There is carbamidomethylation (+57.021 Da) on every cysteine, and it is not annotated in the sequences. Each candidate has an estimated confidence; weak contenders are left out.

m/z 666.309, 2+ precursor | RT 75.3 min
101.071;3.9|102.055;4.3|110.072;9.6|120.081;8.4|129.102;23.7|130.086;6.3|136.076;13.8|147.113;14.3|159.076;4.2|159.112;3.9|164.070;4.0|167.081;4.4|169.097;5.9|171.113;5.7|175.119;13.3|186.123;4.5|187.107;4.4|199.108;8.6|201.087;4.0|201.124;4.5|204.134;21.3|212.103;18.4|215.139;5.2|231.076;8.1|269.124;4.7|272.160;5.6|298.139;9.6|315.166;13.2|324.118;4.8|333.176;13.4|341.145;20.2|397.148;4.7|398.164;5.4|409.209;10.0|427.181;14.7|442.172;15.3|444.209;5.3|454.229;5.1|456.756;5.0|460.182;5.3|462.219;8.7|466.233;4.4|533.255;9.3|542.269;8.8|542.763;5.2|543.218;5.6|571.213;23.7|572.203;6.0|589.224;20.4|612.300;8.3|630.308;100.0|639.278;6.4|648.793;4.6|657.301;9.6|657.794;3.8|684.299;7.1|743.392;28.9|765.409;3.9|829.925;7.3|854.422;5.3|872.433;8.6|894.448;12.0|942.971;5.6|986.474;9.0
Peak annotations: y6 (630.308); y7 (743.392); b5-H2O (571.213); y1-H2O (129.102); y2 (204.134); b5 (589.224); PNE internal (341.145); PN internal (212.103); b4-H2O (442.172); PAEE internal (427.181); y1 (147.113); immonium Y (136.076); y3 (333.176); y3-H2O (315.166); precursor-H2O^2 (657.301); PAE internal (298.139); y5 (533.255); y9 (986.474); y10^2 (542.269); y4 (462.219); y8 (872.433); y6-H2O (612.300); b2-H2O (231.076); b6-H2O (684.299); y1-NH3 (130.086); b5-NH3 (572.203); PA internal (169.097); GPNE internal (398.164); y8-H2O (854.422); y4-H2O (444.209); b4 (460.182); PNEL internal (454.229); GPN internal (269.124); y2-H2O (186.123); y2-NH3 (187.107); immonium E (102.055); a1 (164.070); AE internal (201.087); precursor-NH3^2 (657.794)
Top candidate: [Formyl]-YGPNELPAEEGK (0.80); or other (0.20)

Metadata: organism=Mus musculus. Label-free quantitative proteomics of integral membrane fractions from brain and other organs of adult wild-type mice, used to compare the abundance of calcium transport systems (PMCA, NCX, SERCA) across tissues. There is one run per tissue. Recorded for this sample: genotype: wild type; material: skeletal muscle; extract: integral membrane fraction (carbonate-extracted); time: adult. Protease: trypsin.